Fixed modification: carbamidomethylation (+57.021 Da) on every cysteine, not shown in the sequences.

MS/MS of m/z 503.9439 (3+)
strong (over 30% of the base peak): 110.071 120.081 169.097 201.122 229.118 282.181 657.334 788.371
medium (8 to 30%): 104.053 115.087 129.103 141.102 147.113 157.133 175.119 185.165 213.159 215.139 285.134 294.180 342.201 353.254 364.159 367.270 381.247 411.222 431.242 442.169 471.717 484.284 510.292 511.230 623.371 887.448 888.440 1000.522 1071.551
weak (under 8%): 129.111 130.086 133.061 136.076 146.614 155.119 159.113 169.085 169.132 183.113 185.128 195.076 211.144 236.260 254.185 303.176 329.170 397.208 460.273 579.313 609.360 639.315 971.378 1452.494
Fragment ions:
104.053,Imm-M
110.071,Imm-H
120.081,Imm-F
129.103,y1-H2O
130.086,y1-NH3
141.102,PA-CO internal
147.113,y1
157.133,AI-CO internal
169.097,PA internal
185.128,AI internal
185.165,IV-CO internal
201.122,a2
211.144,LP internal
213.159,IV internal
229.118,b2
282.181,LPA internal
285.134,HF internal
294.180,y2
329.170,y5 2+
342.201,b3
364.159,PEH internal
381.247,PAIV internal
411.222,ELPA internal
431.242,y3
510.292,b5
511.230,PEHF internal
623.371,b6
639.315,y5-H2O
657.334,y5
788.371,y6
887.448,y7
1000.522,y8
1071.551,y9
Matches:
#1 VELPAIVMPEHFK (confidence 99%)
Explained intensity: 78% | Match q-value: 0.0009 | Neutral mass: 1508.810 Da

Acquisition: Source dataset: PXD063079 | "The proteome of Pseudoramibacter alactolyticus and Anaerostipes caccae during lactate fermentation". Organisms in this study: Anaerostipes caccae and Pseudoramibacter alactolyticus. Recorded for this sample: material: cells; time: mid-exponential phase. The digesting enzyme was trypsin. Acquired on Q Exactive with HCD.